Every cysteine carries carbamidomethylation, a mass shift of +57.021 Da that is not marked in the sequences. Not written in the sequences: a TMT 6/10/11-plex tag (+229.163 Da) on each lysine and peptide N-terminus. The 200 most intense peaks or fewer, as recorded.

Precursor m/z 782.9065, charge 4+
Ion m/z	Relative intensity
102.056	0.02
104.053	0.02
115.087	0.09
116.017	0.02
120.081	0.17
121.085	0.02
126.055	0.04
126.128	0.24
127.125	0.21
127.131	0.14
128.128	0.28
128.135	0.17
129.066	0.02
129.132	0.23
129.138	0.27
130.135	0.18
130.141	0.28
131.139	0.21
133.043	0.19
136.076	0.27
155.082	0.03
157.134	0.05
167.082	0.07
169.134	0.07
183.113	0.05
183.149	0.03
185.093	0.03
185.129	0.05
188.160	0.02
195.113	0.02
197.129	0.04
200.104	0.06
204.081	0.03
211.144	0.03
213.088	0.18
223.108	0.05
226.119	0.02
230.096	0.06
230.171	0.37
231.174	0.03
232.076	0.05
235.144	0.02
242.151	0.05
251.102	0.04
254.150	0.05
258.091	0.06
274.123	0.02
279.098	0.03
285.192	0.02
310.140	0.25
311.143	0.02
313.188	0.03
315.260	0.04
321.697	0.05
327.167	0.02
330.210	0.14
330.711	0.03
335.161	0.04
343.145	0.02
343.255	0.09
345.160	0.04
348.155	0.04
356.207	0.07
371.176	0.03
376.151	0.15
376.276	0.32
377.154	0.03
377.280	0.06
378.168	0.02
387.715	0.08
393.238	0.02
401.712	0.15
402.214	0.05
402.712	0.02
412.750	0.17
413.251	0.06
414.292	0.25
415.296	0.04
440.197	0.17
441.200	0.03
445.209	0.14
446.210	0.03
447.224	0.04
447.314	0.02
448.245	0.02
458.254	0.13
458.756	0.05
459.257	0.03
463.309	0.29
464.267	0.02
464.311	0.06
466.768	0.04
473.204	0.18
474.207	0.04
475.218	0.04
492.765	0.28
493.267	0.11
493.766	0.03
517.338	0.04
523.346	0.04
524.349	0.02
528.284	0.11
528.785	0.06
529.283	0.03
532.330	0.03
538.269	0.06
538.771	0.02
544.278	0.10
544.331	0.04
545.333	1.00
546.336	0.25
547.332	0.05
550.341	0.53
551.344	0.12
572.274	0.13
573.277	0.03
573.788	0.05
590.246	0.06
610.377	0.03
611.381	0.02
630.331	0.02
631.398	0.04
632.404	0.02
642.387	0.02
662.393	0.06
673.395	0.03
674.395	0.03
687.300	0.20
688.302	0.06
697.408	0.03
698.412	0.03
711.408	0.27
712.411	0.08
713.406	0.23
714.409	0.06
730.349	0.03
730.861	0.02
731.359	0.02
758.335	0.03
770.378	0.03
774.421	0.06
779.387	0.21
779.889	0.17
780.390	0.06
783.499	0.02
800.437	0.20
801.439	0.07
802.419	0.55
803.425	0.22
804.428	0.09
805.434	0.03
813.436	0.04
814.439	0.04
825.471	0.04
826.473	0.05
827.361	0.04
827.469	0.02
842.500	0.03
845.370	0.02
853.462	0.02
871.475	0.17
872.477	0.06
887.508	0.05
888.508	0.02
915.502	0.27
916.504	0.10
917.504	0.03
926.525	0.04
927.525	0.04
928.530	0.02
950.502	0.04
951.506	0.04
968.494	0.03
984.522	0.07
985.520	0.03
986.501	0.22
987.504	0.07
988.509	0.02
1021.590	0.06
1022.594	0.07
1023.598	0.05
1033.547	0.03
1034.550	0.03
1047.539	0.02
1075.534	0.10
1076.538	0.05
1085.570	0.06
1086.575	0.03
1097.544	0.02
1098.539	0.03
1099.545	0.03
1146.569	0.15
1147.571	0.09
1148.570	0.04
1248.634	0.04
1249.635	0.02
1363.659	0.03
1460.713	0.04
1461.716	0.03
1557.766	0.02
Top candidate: IAMPCLCAIAGALPPDYVDASYSSK - 0.99
Calculated mass: 3127.5798 Da
Precursor error: +5.5 ppm
Intensity explained: 71%
Protein match: Ryanodine receptor 1 (Ryr1, E9PZQ0)
Residues: 2699-2723
Taxon: Mus musculus
Neutral mass: 3127.597 Da
Peak labels: 545.333 = b3, 802.419 = b5, 550.341 = y3, 230.171 = intact tag, 376.276 = y1, 463.309 = y2, 128.128 = reporter, 130.141 = reporter, 136.076 = imm. Y, 915.502 = b6, 129.138 = reporter, 310.140 = int PPD, 414.292 = b2, 546.336 = b3 isotope, 126.128 = reporter, 713.406 = y4, 129.132 = reporter, 803.425 = b5 isotope, 986.501 = y7, 131.139 = reporter, 127.125 = reporter, 779.387 = y12^2+, 687.300 = int PPDYVD, 800.437 = y5, 133.043 = imm. C(cam), 473.204 = int PPDY, 130.135 = reporter, 213.088 = int PD, 779.889 = y12^2+ isotope, 128.135 = reporter, 871.475 = y6, 1146.569 = b8, 376.151 = int PDY, 127.131 = reporter, 572.274 = int PPDYV, 551.344 = y3 isotope, 916.504 = b6 isotope, 1075.534 = b7, 343.255 = b1, 1147.571 = b8 isotope, 804.428 = b5 2nd isotope, 801.439 = y5 isotope, 987.504 = y7 isotope, 774.421 = a5, 1085.570 = y8, 258.091 = int PC, 714.409 = y4 isotope, 590.246 = int PDYVD, 200.104 = int AGA, 688.302 = int PPDYVD isotope, 464.311 = y2 isotope, 780.390 = y12^2+ 2nd isotope, 230.096 = int PC-CO, 377.280 = y1 isotope, 872.477 = y6 isotope, 887.508 = a6, 157.134 = int AI-CO, 1076.538 = b7 isotope, 185.129 = int AI, 223.108 = int SY-CO, 242.151 = int IAG, 232.076 = int CA, 1460.713 = y11, 415.296 = b2 isotope, 474.207 = int PPDY isotope, 517.338 = a3, 345.160 = int LCA, 1148.570 = b8 2nd isotope, 475.218 = int PDYV, 251.102 = int SY, 1248.634 = y9, 315.260 = a1, 231.174 = intact tag isotope, 1098.539 = y19-H2O^2+, 917.504 = b6 2nd isotope, 204.081 = int CA-CO, 279.098 = int DY, 313.188 = int AIAG, 805.434 = b5 3rd isotope, 183.149 = int LP-CO, 185.093 = int PD-CO, 770.378 = y12-H2O^2+, 371.176 = int PCL, 1461.716 = y11 isotope, 573.277 = int PPDYV isotope, 1086.575 = y8 isotope, 1363.659 = y10, 377.154 = int PDY isotope, 968.494 = y7-H2O, 532.330 = y3-H2O, 211.144 = int LP, 311.143 = int PPD isotope, 853.462 = y6-H2O, 378.168 = int DYV, 988.509 = y7 2nd isotope, 1557.766 = y12, 129.066 = int AG, 274.123 = int CL, 104.053 = imm. M, 195.113 = int PP, 731.359 = y11^2+ isotope, 888.508 = a6 isotope, 1249.635 = y9 isotope, 1047.539 = a7, 642.387 = b4, 730.861 = y11^2+
Another precursor seems to contribute: LAMQEFM(+15.99)ILPVGASSFK (3+), giving 523.346 = y2, 610.377 = y3, 673.395 = b4, 697.408 = y4, 825.471 = y6, 1021.590 = y8

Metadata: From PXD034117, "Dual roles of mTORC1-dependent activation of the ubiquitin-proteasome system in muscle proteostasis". Source species: Mus musculus. Conditions of this sample: material: skeletal muscle. Peptides were produced with trypsin as the protease. Spectra from Q Exactive HF.